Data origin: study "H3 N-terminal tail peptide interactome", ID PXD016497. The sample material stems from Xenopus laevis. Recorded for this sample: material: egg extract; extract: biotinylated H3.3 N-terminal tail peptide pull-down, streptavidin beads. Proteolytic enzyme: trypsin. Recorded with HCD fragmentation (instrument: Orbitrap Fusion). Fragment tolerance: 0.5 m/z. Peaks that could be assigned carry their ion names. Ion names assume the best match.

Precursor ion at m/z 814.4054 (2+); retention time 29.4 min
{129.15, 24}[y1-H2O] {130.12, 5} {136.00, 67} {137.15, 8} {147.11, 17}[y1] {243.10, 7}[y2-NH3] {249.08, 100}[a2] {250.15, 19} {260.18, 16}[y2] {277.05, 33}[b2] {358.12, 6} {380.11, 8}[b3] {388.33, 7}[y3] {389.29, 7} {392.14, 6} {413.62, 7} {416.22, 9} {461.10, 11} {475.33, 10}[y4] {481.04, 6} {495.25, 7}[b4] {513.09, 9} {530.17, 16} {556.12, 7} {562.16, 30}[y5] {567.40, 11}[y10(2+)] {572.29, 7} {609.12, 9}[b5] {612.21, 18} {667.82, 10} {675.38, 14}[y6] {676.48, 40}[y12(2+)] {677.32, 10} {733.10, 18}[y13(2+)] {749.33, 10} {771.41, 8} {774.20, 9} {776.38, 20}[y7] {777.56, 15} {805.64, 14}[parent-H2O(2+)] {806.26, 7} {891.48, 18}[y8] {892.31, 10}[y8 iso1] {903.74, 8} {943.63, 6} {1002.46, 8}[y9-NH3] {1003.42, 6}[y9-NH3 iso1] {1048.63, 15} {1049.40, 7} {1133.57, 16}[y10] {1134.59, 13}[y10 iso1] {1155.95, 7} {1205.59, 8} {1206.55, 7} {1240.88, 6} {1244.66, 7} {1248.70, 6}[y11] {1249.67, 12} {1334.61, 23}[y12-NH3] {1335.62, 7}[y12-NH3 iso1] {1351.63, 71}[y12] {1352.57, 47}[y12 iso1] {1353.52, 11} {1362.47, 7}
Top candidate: YICDNQDTISSKLK
Posterior probability: 99%
Other possibilities: nothing close
Formula: C69H114N18O25S
Cleavages seen: 13 of 13
Protein match: Albumin (ALB, P02769)
Stretches of unproven order: none